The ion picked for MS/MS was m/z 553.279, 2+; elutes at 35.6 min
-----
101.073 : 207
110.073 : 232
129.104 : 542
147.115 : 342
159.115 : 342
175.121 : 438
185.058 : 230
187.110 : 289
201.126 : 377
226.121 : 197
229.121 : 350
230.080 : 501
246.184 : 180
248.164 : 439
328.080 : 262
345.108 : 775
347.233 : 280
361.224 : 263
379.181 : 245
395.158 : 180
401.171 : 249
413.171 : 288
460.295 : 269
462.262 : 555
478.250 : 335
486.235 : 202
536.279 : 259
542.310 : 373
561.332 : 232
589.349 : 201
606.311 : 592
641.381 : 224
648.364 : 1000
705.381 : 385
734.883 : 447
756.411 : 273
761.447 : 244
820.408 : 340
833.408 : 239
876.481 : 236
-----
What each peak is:
* 175.12 = y1 +R
* 379.18 = y3 +M[+15.9949]G
* 478.25 = y4 +V
* 606.31 = y5 +Q
* 705.38 = y6 +V
* 820.41 = y7 +D
* 401.17 = b4
* 542.31 = y5-CH4SO
* 641.38 = y6-CH4SO
* 756.41 = y7-CH4SO
* 101.07 = immonium Q
Ranked matches:
1. GDLDVQVM[+15.9949]GR (secure)
Calculated monoisotopic mass: 1104.5234 Da
Backbone bonds with an ion: 6 of 9
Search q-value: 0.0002
Residues whose order the peaks leave open: G1-L3, M8-G9
Further peaks fit a co-eluting peptide: KNNEPQLDEEVVSR/3 at m/z 552.95, with y3 361.22, y4 460.30, b4 486.24, y7 833.41

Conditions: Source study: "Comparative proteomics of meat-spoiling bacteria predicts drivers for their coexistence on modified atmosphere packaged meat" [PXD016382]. Protease used: trypsin. Acquired on Q Exactive HF-X with HCD.